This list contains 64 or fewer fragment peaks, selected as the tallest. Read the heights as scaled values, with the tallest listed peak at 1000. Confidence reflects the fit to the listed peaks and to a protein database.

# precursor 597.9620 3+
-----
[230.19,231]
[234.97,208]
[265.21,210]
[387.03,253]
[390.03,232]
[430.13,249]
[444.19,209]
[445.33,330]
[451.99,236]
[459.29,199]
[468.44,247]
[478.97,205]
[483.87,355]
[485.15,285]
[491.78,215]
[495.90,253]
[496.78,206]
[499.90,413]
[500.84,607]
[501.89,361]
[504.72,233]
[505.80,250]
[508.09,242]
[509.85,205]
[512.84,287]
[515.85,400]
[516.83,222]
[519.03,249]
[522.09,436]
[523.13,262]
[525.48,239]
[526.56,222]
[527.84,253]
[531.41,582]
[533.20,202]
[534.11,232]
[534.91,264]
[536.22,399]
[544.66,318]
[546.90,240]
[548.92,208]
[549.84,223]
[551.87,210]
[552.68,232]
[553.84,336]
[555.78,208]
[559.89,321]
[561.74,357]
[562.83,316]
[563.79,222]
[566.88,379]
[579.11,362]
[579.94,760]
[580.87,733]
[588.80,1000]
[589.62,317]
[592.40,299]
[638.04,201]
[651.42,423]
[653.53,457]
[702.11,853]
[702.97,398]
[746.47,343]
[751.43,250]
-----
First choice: KMEENEKELAACQLR (confidence 0.60)
Neutral mass: 1790.864 Da
Peaks accounted for:
638.04 y11^2
445.33 b7^2
509.85 b8^2

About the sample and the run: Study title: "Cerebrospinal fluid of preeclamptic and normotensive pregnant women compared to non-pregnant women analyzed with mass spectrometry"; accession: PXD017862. Taxonomy: Homo sapiens. Digestion: trypsin. Fragmentation by HCD; spectra measured on Orbitrap Fusion Lumos. Expect fragment mass errors of up to 0.5 m/z.